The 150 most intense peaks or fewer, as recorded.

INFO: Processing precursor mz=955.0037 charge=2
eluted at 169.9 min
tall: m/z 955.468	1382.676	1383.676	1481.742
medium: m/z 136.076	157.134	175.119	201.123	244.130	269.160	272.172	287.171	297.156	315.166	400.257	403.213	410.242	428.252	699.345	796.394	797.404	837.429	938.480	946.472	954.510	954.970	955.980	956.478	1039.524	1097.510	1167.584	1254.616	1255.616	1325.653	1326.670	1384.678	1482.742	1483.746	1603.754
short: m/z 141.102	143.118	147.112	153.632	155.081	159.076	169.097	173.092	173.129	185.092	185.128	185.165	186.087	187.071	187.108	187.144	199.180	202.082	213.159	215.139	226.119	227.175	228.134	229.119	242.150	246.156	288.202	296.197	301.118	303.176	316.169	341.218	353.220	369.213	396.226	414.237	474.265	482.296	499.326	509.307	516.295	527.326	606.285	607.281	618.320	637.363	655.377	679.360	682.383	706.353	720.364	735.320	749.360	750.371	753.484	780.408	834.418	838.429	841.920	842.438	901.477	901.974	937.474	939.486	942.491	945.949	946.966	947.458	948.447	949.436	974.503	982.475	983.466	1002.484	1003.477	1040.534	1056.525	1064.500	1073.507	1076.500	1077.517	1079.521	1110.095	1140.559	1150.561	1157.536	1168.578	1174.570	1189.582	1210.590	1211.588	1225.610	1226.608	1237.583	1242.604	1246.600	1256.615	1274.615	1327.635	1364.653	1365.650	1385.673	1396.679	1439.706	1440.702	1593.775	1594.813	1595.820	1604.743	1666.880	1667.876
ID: GGSLIVGASQTTGTYLMPR
P(correct): 90%
Theoretical neutral mass: 1907.9775 Da | Intensity explained: 52% | Backbone bonds with an ion: 16 of 18 | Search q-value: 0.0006 | Measured neutral mass: 1907.993 Da | Order not fixed by the main ion series: G1-S3
Fragment matches:
m/z 1382.676: y13
m/z 1383.676: y13 iso1
m/z 1481.742: y14
m/z 1254.616: y11
m/z 1482.742: y14 iso1
m/z 272.172: y2
m/z 315.166: b4
m/z 175.119: y1
m/z 428.252: b5
m/z 1255.616: y11 iso1
m/z 297.156: b4-H2O
m/z 1325.653: y12
m/z 400.257: a5
m/z 1039.524: y9
m/z 1384.678: y13 iso2
m/z 403.213: y3
m/z 938.480: y8
m/z 1167.584: y10
m/z 837.429: y7
m/z 136.076: immonium Y
m/z 201.123: internal SL
m/z 410.242: b5-H2O
m/z 287.171: a4
m/z 1483.746: y14 iso2
m/z 1256.615: y11 iso2
m/z 1594.813: y15
m/z 838.429: y7 iso1
m/z 202.082: b3
m/z 679.360: y5
m/z 199.180: internal LI-CO
m/z 1040.534: y9 iso1
m/z 939.486: y8 iso1
m/z 516.295: y4
m/z 1168.578: y10 iso1
m/z 185.165: internal IV-CO
m/z 227.175: internal LI
m/z 1595.820: y15 iso1
m/z 1364.653: y13-H2O
m/z 228.134: internal VGA
m/z 316.169: b4 iso1
m/z 655.377: b8
m/z 509.307: b6-H2O
m/z 1237.583: y11-NH3
m/z 1365.650: y13-H2O iso1
m/z 637.363: b8-H2O
m/z 780.408: y6
m/z 1385.673: y13 iso3
m/z 1150.561: y10-NH3
m/z 159.076: internal AS
m/z 213.159: internal IV
m/z 341.218: internal IVGA
m/z 173.129: internal SL-CO

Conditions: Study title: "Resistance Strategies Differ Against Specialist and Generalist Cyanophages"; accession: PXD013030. Conditions of this sample: organism: Synechococcus; treatment: cyanophage infection. The sample was digested using trypsin. The fragmentation method was HCD, and the measurements were made on Q Exactive.